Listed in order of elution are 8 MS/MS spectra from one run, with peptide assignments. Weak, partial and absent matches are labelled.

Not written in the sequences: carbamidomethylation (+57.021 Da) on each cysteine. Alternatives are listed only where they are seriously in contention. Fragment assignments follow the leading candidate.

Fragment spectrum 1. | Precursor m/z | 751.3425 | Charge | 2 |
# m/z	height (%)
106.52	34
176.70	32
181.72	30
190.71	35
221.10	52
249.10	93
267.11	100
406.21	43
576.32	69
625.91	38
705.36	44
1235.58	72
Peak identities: 406.21 (y3), 576.32 (y4), 705.36 (y5), 1235.58 (y9), 267.11 (b2), 249.10 (b2-H2O)
Leading candidate: EHCEQLEK[Acetyl]CVK [fairly confident]
Error: +0.2 ppm

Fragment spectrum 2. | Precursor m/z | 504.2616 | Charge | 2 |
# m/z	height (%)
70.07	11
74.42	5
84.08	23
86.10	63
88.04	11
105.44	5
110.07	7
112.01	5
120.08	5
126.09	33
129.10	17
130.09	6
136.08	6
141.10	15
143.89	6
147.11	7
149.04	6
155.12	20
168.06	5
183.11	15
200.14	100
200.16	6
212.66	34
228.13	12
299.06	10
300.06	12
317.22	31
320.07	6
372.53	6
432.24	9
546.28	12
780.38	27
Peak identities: 147.11 (y1), 317.22 (y2), 432.24 (y3), 546.28 (y4), 780.38 (y6), 228.13 (b2), 129.10 (y1-H2O), 130.09 (y1-NH3), 200.14 (a2), 84.08 (imm. K-NH3), 86.10 (imm. L/I), 88.04 (imm. D), 120.08 (imm. F), 126.09 (imm. K(ac)-NH3)
Leading candidate: NISFNDK[Acetyl]K [confident]
Error: +0.3 ppm

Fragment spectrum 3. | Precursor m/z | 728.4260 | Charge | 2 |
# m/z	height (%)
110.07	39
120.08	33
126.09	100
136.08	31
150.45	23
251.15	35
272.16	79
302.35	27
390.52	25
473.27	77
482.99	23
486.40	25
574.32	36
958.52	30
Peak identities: 473.27 (y4), 574.32 (y5), 958.52 (y9), 272.16 (b2), 126.09 (imm. K(ac)-NH3)
Leading candidate: TK[Acetyl]LLEAAITPQTK [fairly confident]
Error: +2.1 ppm

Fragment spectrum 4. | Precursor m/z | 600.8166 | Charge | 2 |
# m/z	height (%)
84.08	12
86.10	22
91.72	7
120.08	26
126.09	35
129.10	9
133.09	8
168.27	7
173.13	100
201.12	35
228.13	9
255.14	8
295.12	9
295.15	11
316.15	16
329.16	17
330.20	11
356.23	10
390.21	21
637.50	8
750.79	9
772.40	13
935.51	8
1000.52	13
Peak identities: 390.21 (y3), 772.40 (y6), 1000.52 (y8), 201.12 (b2), 316.15 (b3), 129.10 (y1-H2O), 173.13 (a2), 84.08 (imm. K-NH3), 86.10 (imm. L/I), 126.09 (imm. K(ac)-NH3)
Leading candidate: TVDLK[Acetyl]PDWGK [fairly confident]
Error: +0.0 ppm

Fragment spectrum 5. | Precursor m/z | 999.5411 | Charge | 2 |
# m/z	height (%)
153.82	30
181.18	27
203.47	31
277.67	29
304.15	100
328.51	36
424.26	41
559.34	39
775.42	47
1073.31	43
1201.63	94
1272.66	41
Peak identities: 559.34 (y4), 775.42 (y6), 1201.63 (y10), 1272.66 (y11), 424.26 (b4-H2O)
Leading candidate: LLQSVGQAPESISEK[Acetyl]ELK [tentative]; LLQSVGQAPESISEKELK[Acetyl] [doubtful]
These differ only in where the modification sits.

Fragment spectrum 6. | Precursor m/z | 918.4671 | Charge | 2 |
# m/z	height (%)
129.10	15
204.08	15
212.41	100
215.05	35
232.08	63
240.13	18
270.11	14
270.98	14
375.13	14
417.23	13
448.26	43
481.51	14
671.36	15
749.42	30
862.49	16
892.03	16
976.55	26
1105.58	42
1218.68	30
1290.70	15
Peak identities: 448.26 (y3), 749.42 (y6), 976.55 (y8), 1105.58 (y9), 1218.68 (y10), 232.08 (b2), 129.10 (y1-H2O), 204.08 (a2)
Leading candidate: ACVDTALENLSTLK[Acetyl]MK [fairly confident]
Error: +1.5 ppm

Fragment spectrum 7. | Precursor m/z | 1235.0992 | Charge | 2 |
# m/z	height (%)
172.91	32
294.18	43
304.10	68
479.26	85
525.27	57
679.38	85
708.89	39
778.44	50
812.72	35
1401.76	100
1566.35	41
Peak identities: 294.18 (y2), 479.26 (y4), 679.38 (y6), 778.44 (y7), 1401.76 (y12), 525.27 (int PEQK[Acetyl])
Leading candidate: GDFDENLNYPEQK[Acetyl]VVTVGQFK [fairly confident]
Error: -0.9 ppm

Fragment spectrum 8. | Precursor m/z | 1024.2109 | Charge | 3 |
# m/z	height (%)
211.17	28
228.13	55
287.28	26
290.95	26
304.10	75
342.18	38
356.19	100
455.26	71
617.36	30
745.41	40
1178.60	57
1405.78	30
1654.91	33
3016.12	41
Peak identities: 745.41 (y7), 1405.78 (y12), 1178.60 (y20 2+), 228.13 (b2), 356.19 (b3), 455.26 (b4), 342.18 (int NQV)
Leading candidate: LNQVIFPVSYNDKFYK[Acetyl]DVLEVGELAK [tentative]; LNQVIFPVSYNDK[Acetyl]FYKDVLEVGELAK [doubtful]
These differ only in where the modification sits.

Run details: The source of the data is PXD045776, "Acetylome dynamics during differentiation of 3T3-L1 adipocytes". organism=Mus musculus. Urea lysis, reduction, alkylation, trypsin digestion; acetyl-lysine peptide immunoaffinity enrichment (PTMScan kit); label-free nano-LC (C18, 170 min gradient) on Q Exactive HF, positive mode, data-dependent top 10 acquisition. Experimental condition: strain: 3T3-L1; material: differentiating adipocyte cells; extract: acetyl-lysine peptide immunoaffinity enrichment. The proteins underwent trypsin digestion. Measurements were performed with Q Exactive HF as the instrument.